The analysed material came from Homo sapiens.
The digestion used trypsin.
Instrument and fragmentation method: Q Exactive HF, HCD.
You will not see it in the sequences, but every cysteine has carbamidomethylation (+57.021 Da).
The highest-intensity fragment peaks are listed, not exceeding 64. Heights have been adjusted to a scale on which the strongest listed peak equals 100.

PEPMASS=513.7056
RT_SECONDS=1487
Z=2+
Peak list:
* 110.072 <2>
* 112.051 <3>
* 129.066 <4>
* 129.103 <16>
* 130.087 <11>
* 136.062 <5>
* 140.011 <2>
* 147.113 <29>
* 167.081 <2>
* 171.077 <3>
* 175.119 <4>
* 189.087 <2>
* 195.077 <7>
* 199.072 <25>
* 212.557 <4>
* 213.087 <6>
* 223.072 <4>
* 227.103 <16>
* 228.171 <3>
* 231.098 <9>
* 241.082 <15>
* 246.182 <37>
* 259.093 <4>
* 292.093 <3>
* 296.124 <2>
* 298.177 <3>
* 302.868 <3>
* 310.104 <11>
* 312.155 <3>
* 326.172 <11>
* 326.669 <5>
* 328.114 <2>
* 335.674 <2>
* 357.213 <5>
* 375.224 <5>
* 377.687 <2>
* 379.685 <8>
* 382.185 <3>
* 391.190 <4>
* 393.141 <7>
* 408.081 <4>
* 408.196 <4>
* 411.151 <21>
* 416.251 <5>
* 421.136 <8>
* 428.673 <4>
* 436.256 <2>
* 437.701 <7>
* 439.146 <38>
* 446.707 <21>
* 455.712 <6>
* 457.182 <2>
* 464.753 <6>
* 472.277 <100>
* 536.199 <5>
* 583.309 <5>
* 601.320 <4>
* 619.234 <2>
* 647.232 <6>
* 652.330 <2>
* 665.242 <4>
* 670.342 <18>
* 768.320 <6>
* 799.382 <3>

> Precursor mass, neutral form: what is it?
1025.397 Da. Working: subtract the proton mass 1.00728 from the m/z, then multiply by 2.

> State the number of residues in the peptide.
8 residues in total.

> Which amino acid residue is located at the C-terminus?
K (lysine).

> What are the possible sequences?
1) EES[Phospho]EPEVK | 99%

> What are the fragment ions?
y1 = 147.113 | y2 = 246.182 | y3 = 375.224 | y4 = 472.277 | y5 = 601.320 | y6 = 768.320 | b2 = 259.093 | y1-H2O = 129.103 | y1-NH3 = 130.087 | y2-H2O = 228.171 | y3-H2O = 357.213 | y5-H2O = 583.309 | y6-H3PO4 = 670.342 | y6-H3PO4++ = 335.674 | y7-H3PO4 = 799.382 | b2-H2O = 241.082 | b3-H3PO4 = 328.114 | b3-H2O = 408.081 | a2 = 231.098 | internal EP = 227.103 | internal PEV = 326.172

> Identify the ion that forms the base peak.
That's y4 at m/z 472.277, in other words the last 4 residues (PEVK), charge 1+.

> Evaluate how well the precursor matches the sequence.
The computed m/z is 513.7050; the error is therefore +1.2 ppm.

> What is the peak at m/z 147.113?
m/z 147.113, ion y1, the last residue (K), charge 1+.